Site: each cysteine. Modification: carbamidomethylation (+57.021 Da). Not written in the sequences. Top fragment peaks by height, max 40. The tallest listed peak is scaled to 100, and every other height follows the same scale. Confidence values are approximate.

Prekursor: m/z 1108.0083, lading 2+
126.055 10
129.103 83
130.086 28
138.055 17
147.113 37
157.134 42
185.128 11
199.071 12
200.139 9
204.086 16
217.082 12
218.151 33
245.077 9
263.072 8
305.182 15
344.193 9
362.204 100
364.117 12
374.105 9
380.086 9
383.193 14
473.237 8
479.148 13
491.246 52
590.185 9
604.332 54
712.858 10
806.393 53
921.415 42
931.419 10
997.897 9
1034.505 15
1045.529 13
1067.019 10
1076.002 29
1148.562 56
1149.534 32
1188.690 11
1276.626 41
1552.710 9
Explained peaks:
| m/z | ion |
|---|---|
| 362.20 | y_4 |
| 129.10 | y_1-H2O |
| 1148.56 | y_11 |
| 604.33 | y_6 |
| 806.39 | y_8 |
| 491.25 | y_5 |
| 157.13 | a_2 |
| 921.42 | y_9 |
| 1276.63 | y_12 |
| 147.11 | y_1 |
| 218.15 | y_2 |
| 1076.00 | precursor-CH4SO++ |
| 130.09 | y_1-NH3 |
| 1034.51 | y_10 |
| 305.18 | y_3 |
| 383.19 | b_4-H2O |
| 479.15 | SEM(+15.99)D internal |
| 217.08 | SE internal |
| 364.12 | SEM(+15.99) internal |
| 199.07 | SE-H2O internal |
| 185.13 | b_2 |
| 245.08 | DE internal |
| 200.14 | y_2-H2O |
| 344.19 | y_4-H2O |
| 263.07 | M(+15.99)D internal |
| 473.24 | y_5-H2O |
Best match: ALSEM(+15.99)DEFKNLDSDIEGSAK (very high, 99%)
Mods: oxidation on M5 | Theoretical neutral mass: 2213.9998 Da | Intensity explained: 82% | Backbone bonds with an ion: 12 of 19 | Protein's organism: Homo sapiens | Measured neutral mass: 2214.002 Da | Stretches of unproven order: A1-L2, S3-F8, S13-D14

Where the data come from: The sample was obtained from Homo sapiens. Sample conditions: material: ejaculated spermatozoa. Protease used: trypsin. Fragmentation by HCD.